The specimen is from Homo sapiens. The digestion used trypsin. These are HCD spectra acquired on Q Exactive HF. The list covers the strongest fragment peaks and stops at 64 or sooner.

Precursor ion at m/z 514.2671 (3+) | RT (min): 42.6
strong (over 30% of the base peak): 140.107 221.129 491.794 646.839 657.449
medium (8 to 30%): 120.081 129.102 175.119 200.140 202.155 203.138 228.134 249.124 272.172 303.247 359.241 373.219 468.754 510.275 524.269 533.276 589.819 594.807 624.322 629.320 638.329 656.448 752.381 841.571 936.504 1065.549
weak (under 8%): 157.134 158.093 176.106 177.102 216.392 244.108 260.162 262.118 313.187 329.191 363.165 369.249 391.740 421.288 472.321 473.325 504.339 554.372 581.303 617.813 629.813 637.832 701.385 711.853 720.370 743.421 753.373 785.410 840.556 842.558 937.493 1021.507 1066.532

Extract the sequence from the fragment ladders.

The neutral mass of the precursor (m/z 514.2671, 3+) is 1539.779 Da.

Reading the y ions from the C-terminus, with water plus a proton (19.018) as the start:
y1 175.119: +156.101 = R
y2 272.172: +97.053 = P
y3 373.219: +101.047 = T
y4 510.275: +137.056 = H
y5 624.322: +114.047 = N
y6 752.381: +128.059 = Q
y? 936.504: +184.123 = a mass that would fit A + L/I
y? 1065.549: +129.045 = E
Remaining mass between the last y ion and MH+: 475.24 = a gap, left open

b ions, from the N-terminus, starting at a proton (1.007):
b2 249.124: +248.117 = a mass that would fit F + T
b3 363.165: +114.041 = N

Between the cleavages of b 363.165 and y 1065.549, by the precursor mass: 113.08 = L/I

Sequence with mass gaps: {248.117}NLE{184.123}QNHTPR. Any L could be I.

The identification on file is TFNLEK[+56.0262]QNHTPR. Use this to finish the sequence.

Gap 248.117 -> TF (248.116)
Gap 184.123 -> K[+56.0262] (184.121)
Whole peptide: calculated 1539.779 Da, measured 1539.779.

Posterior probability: 90%
Annotation: 175.119 -> y1; 272.172 -> y2; 373.219 -> y3; 510.275 -> y4; 624.322 -> y5; 752.381 -> y6; 936.504 -> y7; 468.754 -> y7++; 1065.549 -> y8; 533.276 -> y8++; 589.819 -> y9++; 646.839 -> y10++; 720.370 -> y11++; 249.124 -> b2; 363.165 -> b3; 158.093 -> y1-NH3; 524.269 -> y8-H2O++; 581.303 -> y9-NH3++; 637.832 -> y10-H2O++; 638.329 -> y10-NH3++; 711.853 -> y11-NH3++; 221.129 -> a2; 200.140 -> internal NL-CO; 228.134 -> internal NL; 262.118 -> internal FN; 313.187 -> internal K[+56.0262]Q; 120.081 -> Imm-F